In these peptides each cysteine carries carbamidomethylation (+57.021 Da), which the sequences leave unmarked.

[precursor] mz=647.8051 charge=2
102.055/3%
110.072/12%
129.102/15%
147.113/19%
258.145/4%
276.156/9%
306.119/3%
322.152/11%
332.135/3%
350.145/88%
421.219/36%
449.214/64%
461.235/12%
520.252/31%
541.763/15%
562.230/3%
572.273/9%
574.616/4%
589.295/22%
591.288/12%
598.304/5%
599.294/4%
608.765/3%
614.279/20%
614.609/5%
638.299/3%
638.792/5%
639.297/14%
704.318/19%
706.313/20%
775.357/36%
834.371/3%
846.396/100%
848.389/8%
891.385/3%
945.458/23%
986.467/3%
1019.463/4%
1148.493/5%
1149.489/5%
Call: [Gln->pyro-Glu]-QTHVAADQGQEK (99%)
Modifications: cyclisation to pyroglutamate on the N-terminus | Precursor error: +0.5 ppm | Matched intensity: 91% | Protein match: Ras-responsive element-binding protein 1 (RREB1, Q92766) | Position in protein: 336-347 | Organism: Homo sapiens | Precursor neutral mass: 1293.596 Da
Matched peaks:
102.055/3% (immonium E)
110.072/12% (immonium H)
129.102/15% (y1-H2O)
147.113/19% (y1)
258.145/4% (y2-H2O)
276.156/9% (y2)
306.119/3% (none)
322.152/11% (a3)
332.135/3% (b3-H2O)
350.145/88% (b3)
421.219/36% (a4)
449.214/64% (b4)
461.235/12% (y4)
520.252/31% (b5)
541.763/15% (y10^2)
562.230/3% (none)
572.273/9% (y5-NH3)
574.616/4% (none)
589.295/22% (y5)
591.288/12% (b6)
598.304/5% (none)
599.294/4% (none)
608.765/3% (none)
614.279/20% (none)
614.609/5% (none)
638.299/3% (none)
638.792/5% (precursor-H2O^2)
639.297/14% (precursor-NH3^2)
704.318/19% (y6)
706.313/20% (b7)
775.357/36% (y7)
834.371/3% (b8)
846.396/100% (y8)
848.389/8% (none)
891.385/3% (b9)
945.458/23% (y9)
986.467/3% (none)
1019.463/4% (b10)
1148.493/5% (b11)
1149.489/5% (b11 iso1)

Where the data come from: The sample comes from Homo sapiens. Sample details: strain: U2OS; treatment: untreated; time: 0 h; extract: His10-SUMO-2 conjugate purification (denaturing). The peptides result from digestion with trypsin. Frag. method: HCD.